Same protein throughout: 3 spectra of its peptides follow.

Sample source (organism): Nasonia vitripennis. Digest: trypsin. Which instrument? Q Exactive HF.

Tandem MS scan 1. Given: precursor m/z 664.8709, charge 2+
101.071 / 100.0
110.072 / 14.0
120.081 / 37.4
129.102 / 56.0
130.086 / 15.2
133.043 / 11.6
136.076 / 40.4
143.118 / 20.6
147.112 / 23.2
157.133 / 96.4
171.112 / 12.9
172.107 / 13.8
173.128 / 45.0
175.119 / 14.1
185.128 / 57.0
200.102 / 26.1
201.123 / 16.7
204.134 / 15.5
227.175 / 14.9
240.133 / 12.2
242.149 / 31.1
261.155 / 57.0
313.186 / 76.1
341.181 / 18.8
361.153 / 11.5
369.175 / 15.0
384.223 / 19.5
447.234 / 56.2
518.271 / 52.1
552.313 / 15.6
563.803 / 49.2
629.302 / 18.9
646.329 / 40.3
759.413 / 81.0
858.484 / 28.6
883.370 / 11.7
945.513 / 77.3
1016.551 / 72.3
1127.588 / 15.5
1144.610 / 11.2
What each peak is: {"147.112": "y1 +K", "204.134": "y2 +G", "261.155": "y3 +G", "447.234": "y4 +W", "518.271": "y5 +A", "646.329": "y6 +Q", "759.413": "y7 +L", "858.484": "y8 +V", "945.513": "y9 +S", "1016.551": "y10 +A", "1144.610": "y11 +Q", "185.128": "b2 +AL", "313.186": "b3 +Q", "384.223": "b4 +A", "129.102": "y1-H2O", "130.086": "y1-NH3", "629.302": "y6-NH3", "1127.588": "y11-NH3", "563.803": "y11-H2O++", "552.313": "b6-H2O", "157.133": "a2", "172.107": "int QA-CO", "200.102": "int QA", "242.149": "int LQ", "101.071": "imm Q"}
Suggested sequence: ALQASVLQAWGGK - 99%

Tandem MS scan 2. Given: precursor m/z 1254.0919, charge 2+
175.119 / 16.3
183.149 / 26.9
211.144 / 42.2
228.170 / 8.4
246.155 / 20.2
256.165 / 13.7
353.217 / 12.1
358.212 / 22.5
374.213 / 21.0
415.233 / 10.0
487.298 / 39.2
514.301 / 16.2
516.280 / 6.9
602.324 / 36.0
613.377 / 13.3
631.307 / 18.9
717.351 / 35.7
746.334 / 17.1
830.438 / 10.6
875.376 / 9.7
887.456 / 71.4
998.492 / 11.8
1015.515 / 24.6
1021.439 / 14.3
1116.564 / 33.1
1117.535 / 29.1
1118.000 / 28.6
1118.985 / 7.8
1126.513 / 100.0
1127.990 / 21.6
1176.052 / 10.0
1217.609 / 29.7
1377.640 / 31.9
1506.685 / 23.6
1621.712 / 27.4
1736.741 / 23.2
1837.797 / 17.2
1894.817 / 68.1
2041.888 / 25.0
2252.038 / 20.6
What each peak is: {"175.119": "y1 +R", "246.155": "y2 +A", "374.213": "y3 +Q", "487.298": "y4 +L", "602.324": "y5 +D", "717.351": "y6 +D", "830.438": "y7 +L", "887.456": "y8 +G", "1015.515": "y9 +Q", "1116.564": "y10 +T", "1217.609": "y11 +T", "1377.640": "y12 +C(+57.02)", "1506.685": "y13 +E", "1621.712": "y14 +D", "1736.741": "y15 +D", "1837.797": "y16 +T", "1894.817": "y17 +G", "2041.888": "y18 +F", "1021.439": "y18++", "1126.513": "y20++ +PL", "1176.052": "y21++ +V", "256.165": "b3 +GVV", "353.217": "b4 +P", "998.492": "y9-NH3", "1118.000": "y20-NH3++", "228.170": "a3", "183.149": "int PL-CO", "211.144": "int PL", "358.212": "int PLF", "415.233": "int PLFG", "516.280": "int PLFGT", "631.307": "int PLFGTD"}
Suggested sequence: GVVPLFGTDDEC(+57.02)TTQGLDDLQAR - 99%

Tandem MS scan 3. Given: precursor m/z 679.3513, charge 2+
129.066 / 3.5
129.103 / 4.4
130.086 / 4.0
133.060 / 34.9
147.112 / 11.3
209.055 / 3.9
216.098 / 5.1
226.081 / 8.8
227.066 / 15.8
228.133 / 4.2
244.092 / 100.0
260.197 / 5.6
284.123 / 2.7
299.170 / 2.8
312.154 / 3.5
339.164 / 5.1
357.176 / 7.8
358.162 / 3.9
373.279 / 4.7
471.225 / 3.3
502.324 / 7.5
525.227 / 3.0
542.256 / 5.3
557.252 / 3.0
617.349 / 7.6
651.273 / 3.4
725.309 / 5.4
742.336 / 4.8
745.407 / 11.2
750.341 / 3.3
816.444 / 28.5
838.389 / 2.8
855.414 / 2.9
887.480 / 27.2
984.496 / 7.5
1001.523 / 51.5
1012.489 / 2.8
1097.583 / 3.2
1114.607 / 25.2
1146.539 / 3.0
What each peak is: {"147.112": "y1 +K", "260.197": "y2 +I", "373.279": "y3 +L", "502.324": "y4 +E", "617.349": "y5 +D", "745.407": "y6 +Q", "816.444": "y7 +A", "887.480": "y8 +A", "1001.523": "y9 +N", "1114.607": "y10 +I", "244.092": "b2 +DQ", "357.176": "b3 +I", "542.256": "b5 +NA", "129.103": "y1-H2O", "130.086": "y1-NH3", "984.496": "y9-NH3", "1097.583": "y10-NH3", "226.081": "b2-H2O", "227.066": "b2-NH3", "339.164": "b3-H2O", "525.227": "b5-NH3", "216.098": "a2", "228.133": "int IN", "299.170": "int INA", "358.162": "int DEL"}
Suggested sequence: DQINAAQDELIK - 99%

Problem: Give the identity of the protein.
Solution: Fructose-bisphosphate aldolase (100118253, A0A7M7Q3V4).

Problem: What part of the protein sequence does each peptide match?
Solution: GVVPLFGTDDECTTQGLDDLQAR (114-136), ALQASVLQAWGGK (307-319), DQINAAQDELIK (321-332).

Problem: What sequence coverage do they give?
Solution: Of 366 residues, they cover 48 (13%).